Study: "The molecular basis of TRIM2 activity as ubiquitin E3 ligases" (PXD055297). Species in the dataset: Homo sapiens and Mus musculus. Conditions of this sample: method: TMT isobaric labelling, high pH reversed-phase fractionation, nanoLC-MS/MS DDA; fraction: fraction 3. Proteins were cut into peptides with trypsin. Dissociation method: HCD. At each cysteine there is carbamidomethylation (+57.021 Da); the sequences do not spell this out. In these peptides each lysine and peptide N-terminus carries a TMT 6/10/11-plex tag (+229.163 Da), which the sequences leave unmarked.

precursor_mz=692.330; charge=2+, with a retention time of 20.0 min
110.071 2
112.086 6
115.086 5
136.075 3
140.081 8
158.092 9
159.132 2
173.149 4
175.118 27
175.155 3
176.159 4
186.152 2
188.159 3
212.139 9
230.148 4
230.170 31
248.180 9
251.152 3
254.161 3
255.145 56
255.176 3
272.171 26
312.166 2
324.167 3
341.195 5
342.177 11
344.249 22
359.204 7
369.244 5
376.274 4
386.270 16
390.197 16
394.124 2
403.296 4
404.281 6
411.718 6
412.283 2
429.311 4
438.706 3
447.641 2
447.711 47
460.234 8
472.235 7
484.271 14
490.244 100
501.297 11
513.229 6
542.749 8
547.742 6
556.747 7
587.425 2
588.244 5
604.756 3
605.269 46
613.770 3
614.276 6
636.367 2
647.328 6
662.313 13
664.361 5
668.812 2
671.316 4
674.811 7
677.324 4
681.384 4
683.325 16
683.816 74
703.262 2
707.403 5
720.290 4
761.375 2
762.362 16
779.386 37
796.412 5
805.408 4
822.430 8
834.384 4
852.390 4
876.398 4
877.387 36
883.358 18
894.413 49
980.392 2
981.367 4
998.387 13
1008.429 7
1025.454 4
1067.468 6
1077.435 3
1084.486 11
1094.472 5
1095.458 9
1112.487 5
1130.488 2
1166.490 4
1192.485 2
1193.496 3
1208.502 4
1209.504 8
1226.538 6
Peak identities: 112.09 [imm R-NH3], 136.08 [imm Y], 158.09 [y1-NH3], 175.12 [y1], 230.17 [whole tag], 254.16 [y2-H2O], 255.15 [y2-NH3], 272.17 [y2], 341.20 [y3-H2O], 342.18 [y3-NH3], 359.20 [y3], 386.27 [b1], 390.20 [b4^2], 394.12 [DYD internal], 438.71 [b5-H2O^2], 447.71 [b5^2], 472.24 [y4-H2O], 484.27 [b2-NH3], 490.24 [y4], 501.30 [b2], 513.23 [b6^2], 547.74 [b7-H2O^2], 556.75 [b7^2], 588.24 [y5-NH3], 605.27 [y5], 636.37 [a3], 647.33 [b3-NH3], 664.36 [b3], 683.33 [precursor-H2O^2], 683.82 [precursor-NH3^2], 720.29 [y6], 761.38 [b4-H2O], 762.36 [b4-NH3], 779.39 [b4], 876.40 [b5-H2O], 877.39 [b5-NH3], 883.36 [y7], 894.41 [b5], 981.37 [y8-NH3], 998.39 [y8], 1008.43 [b6-NH3], 1025.45 [b6], 1084.49 [a7], 1094.47 [b7-H2O], 1095.46 [b7-NH3], 1112.49 [b7]
Best hit: RDYDDMSPR
Assignment confidence: almost certain
Not ruled out: none
Theoretical neutral mass: 1382.6452 Da
Intensity explained: 75%
Bond coverage: 8 of 8
Order not fixed by the main ion series: none